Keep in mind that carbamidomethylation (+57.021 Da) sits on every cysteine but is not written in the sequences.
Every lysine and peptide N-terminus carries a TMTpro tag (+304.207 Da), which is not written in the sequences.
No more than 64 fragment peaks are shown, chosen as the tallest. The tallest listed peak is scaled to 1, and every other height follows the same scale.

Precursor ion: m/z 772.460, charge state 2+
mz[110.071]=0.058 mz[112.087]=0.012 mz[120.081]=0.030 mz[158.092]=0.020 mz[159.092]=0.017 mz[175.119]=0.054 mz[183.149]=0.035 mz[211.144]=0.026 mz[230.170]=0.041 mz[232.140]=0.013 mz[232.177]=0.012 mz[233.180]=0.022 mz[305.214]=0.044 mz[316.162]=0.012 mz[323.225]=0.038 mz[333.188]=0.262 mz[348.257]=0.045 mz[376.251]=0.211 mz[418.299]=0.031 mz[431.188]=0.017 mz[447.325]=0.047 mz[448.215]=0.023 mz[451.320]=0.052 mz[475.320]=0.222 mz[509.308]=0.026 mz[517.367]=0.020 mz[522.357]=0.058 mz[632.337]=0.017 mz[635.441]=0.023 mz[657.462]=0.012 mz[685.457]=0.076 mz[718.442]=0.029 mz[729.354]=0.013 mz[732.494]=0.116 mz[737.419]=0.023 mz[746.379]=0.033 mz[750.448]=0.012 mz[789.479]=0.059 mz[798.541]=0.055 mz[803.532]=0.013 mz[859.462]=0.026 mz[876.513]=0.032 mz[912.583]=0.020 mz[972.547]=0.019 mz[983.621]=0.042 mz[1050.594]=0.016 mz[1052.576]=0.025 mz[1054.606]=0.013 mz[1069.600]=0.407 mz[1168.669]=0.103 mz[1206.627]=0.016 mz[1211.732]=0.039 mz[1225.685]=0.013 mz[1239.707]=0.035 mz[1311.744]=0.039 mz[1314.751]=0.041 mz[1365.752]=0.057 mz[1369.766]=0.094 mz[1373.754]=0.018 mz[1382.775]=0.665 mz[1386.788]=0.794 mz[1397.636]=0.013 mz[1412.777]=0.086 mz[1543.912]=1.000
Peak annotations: 175.119: y1 +R; 232.140: y2 +G; 333.188: y3 +T; 448.215: y4 +D; 632.337: y6 +AI; 746.379: y7 +N; 859.462: y8 +I; 972.547: y9 +L; 1069.600: y10 +P; 1168.669: y11 +V; 376.251: b1 +A; 475.320: b2 +V; 685.457: b4 +PL; 798.541: b5 +I; 912.583: b6 +N; 983.621: b7 +A; 1211.732: b9 +ID; 158.092: y1-NH3; 316.162: y3-NH3; 431.188: y4-NH3; 729.354: y7-NH3; 1052.576: y10-NH3; 348.257: a1; 447.325: a2; 657.462: a4; 1543.912: precursor; 509.308: internal-PLINA; 112.087: R-NH3 immonium; 305.214: cleaved tag
Proposed peptide: AVPLINAIDTGR [firm]
Intensity explained: 52%
Backbone bonds with an ion: 11 of 11
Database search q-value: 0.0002
Protein: COMM domain containing 10 (Commd10, Q68FS9)
Residues: 18-29
Protein's organism: Rattus norvegicus

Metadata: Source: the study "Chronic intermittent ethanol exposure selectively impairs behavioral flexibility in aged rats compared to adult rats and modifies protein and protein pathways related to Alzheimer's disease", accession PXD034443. The biological source of the sample is Rattus norvegicus. Sample details: material: hippocampus; time: aged (70 weeks old at start); tmt mix: ethanol gavage and water gavage rats; fraction: 10. The enzyme used for digestion was trypsin. Acquired on Q Exactive HF.